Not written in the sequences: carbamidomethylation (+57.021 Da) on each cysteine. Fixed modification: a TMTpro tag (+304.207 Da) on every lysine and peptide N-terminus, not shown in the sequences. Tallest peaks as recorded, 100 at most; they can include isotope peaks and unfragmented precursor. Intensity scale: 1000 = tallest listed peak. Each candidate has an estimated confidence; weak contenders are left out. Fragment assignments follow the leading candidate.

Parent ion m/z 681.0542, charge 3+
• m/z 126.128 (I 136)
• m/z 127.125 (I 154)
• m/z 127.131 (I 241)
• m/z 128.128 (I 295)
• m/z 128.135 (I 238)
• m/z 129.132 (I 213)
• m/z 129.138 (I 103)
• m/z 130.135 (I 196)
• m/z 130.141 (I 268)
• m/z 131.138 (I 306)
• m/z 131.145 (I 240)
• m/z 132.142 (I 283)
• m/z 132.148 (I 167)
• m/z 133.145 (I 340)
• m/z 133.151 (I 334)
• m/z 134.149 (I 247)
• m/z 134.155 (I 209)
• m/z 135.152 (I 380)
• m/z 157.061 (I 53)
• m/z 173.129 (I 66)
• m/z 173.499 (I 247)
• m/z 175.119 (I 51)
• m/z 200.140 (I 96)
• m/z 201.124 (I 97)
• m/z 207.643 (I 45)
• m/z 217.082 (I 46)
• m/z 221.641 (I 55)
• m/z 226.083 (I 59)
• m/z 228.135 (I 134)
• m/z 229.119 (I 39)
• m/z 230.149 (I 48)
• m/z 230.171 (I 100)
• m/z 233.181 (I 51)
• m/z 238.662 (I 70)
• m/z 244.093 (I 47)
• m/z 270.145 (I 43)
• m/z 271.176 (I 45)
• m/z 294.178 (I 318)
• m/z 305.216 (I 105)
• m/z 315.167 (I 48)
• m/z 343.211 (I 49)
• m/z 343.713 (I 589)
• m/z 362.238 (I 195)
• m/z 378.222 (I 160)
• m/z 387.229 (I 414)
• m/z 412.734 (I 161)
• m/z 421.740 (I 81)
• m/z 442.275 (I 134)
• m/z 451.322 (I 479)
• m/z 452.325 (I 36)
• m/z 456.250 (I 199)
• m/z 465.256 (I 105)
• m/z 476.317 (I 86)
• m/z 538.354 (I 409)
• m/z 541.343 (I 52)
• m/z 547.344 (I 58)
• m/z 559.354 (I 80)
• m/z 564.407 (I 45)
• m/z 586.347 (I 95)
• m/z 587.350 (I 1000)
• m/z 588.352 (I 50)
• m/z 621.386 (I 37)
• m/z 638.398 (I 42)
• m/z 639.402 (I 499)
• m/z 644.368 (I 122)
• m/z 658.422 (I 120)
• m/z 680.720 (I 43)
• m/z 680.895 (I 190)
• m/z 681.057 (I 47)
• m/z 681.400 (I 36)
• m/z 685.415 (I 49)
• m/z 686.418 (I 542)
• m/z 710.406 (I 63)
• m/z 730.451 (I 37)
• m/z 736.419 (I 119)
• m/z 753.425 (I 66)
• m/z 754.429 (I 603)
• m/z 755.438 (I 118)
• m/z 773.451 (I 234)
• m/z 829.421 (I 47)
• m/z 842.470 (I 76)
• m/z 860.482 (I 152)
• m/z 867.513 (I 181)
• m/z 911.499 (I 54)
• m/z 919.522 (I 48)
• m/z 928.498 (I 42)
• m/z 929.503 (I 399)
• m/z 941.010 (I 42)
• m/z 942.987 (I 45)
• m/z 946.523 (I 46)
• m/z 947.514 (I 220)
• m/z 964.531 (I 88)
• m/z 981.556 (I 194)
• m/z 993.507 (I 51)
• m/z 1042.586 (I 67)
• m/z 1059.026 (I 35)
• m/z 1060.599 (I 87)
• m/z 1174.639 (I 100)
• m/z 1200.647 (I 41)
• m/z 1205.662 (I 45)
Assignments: y1 +K (451.322); y2 +S (538.354); y3 +T (639.402); y4 +D (754.429); y5 +L (867.513); y6 +N (981.556); b1 +G (362.238); b3 +PQ (587.350); b4 +V (686.418); b5 +S (773.451); b6 +S (860.482); b7 +S (947.514); b8 +L (1060.599); b9 +N (1174.639); y3-H2O (621.386); y4-H2O (736.419); y6-NH3 (964.531); b6-H2O (842.470); b7-H2O (929.503); b8-H2O (1042.586); a3 (559.354); a4 (658.422); a7 (919.522); precursor+++ (681.057); int SL-CO (173.129); int QV-CO (200.140); int SL (201.124); int DT (217.082); int QV (228.135); int LD (229.119); int QVS (315.167); int LNLD (456.250); tag ion (305.216); tag reporter (126.128); tag reporter (127.125); tag reporter (127.131); tag reporter (128.128); tag reporter (128.135); tag reporter (129.132); tag reporter (129.138); tag reporter (130.135); tag reporter (130.141); tag reporter (131.138); tag reporter (131.145); tag reporter (132.142); tag reporter (132.148); tag reporter (133.145); tag reporter (133.151); tag reporter (134.149); tag reporter (134.155); tag reporter (135.152); y1 isotope (452.325); b3 isotope (588.352); y4 isotope (755.438)
Proposed sequence: GPQVSSSLNLDTSK (almost certain)
Calculated mass: 2040.1348 Da
Precursor error: +2.9 ppm
Intensity explained: 72%
Bond coverage: 12 of 13
Protein match: AHNAK nucleoprotein (Ahnak, E9Q616)
Position in protein: 5372-5385
Order taken from the database: P2-Q3

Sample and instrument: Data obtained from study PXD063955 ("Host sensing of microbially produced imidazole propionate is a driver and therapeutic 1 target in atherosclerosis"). Organism: Mus musculus. Digested with trypsin. The mass spectrometer used was Orbitrap Fusion, with HCD as the fragmentation method.